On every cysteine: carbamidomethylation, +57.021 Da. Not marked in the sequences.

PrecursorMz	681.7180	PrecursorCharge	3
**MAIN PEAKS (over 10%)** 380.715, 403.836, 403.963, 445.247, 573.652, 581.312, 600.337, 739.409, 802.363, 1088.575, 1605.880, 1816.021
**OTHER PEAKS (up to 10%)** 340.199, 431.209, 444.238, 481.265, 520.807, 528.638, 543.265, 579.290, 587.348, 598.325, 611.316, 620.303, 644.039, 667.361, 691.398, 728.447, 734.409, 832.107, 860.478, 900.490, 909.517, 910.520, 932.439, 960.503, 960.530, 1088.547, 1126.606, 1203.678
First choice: GGLPIQYIIQAPNFDKLR [90%]
Modified residues: none
Molecular formula: C95H151N25O25
Calculated mass: 2042.1313 Da
Precursor error: +0.4 ppm
Backbone bonds with an ion: 6 of 17
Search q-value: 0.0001
Measured neutral mass: 2042.132 Da
Order not fixed by the main ion series: G1-L3, P4-I5, Y7-I9, P12-R18
Peak labels: 445.25 y7(2+), 739.41 y12(2+), 960.53 y8, 1088.58 y9, 1605.88 y13, 1816.02 y15

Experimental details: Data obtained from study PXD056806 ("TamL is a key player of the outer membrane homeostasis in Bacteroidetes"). The analysed material came from Flavobacterium johnsoniae. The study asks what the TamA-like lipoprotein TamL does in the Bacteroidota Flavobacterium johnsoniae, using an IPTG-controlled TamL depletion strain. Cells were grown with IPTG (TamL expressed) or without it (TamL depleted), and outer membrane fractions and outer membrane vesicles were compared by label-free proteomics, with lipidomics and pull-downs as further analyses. Conditions of this sample: medium: CYE medium. Proteolysis: trypsin. These spectra were measured on timsTOF Pro.